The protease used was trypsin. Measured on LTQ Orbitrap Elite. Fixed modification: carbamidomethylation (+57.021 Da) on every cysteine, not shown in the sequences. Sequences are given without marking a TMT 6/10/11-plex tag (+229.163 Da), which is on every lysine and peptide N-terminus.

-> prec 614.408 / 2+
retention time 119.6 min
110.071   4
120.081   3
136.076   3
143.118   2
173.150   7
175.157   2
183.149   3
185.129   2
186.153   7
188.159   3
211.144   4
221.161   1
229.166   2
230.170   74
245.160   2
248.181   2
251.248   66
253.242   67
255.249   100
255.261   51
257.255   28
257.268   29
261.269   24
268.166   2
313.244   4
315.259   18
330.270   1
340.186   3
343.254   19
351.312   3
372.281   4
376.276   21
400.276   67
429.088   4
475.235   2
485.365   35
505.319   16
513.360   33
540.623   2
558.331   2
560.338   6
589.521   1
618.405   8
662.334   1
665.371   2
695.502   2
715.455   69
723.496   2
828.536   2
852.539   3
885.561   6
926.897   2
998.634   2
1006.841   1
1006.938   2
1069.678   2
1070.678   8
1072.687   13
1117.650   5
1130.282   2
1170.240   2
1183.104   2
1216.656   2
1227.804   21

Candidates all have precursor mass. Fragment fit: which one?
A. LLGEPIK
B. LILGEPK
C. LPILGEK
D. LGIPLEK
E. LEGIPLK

LGIPLEK, choice D. Tally of matched b and y ions: 6 for A, 4 for B, 6 for C, 11 for D and 4 for E.

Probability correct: 0.99
Annotation:
230.170 → cleaved tag
268.166 → int(GIP)
315.259 → a1
340.186 → int(PLE)
343.254 → b1
372.281 → a2
376.276 → y1
400.276 → b2
485.365 → a3
505.319 → y2
513.360 → b3
618.405 → y3
695.502 → a5
715.455 → y4
723.496 → b5
828.536 → y5
852.539 → b6
885.561 → y6
1227.804 → prec